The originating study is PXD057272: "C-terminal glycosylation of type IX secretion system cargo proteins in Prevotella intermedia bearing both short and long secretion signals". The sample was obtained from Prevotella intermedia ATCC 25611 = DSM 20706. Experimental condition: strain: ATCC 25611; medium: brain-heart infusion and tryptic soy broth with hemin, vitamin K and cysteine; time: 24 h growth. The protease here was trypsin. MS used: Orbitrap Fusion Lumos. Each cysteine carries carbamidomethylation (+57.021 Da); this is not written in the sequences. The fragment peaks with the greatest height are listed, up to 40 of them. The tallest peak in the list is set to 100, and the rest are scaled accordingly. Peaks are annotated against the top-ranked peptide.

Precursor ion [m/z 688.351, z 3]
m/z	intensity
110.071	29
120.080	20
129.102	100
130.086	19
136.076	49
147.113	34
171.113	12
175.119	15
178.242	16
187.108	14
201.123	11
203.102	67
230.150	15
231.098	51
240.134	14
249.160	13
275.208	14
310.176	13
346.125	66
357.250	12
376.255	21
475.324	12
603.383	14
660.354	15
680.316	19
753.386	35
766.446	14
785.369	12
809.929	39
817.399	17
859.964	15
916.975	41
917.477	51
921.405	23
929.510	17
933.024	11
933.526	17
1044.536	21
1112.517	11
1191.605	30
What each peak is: 147.113 [y1 +K], 275.208 [y2 +K], 376.255 [y3 +T], 475.324 [y4 +V], 603.383 [y5 +Q], 766.446 [y6 +Y], 929.510 [y7 +Y], 1044.536 [y8 +D], 1191.605 [y9 +F], 660.354 [y10²⁺ +K], 753.386 [y12²⁺ +GE], 809.929 [y13²⁺ +L], 916.975 [y15²⁺ +DV], 231.098 [b2 +TE], 346.125 [b3 +D], 129.102 [y1-H2O], 130.086 [y1-NH3], 203.102 [a2], 171.113 [internal-LG], 201.123 [internal-VT], 230.150 [internal-TK], 120.080 [Imm-F], 136.076 [Imm-Y], 917.477 [y15²⁺+i]
Possible sequences:
* TEDVLGEKFDYYQVTKK (99%)
Formula: C94H143N21O31
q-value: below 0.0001
Observed mass: 2062.031 Da
Order taken from the database: T1-E2, G6-E7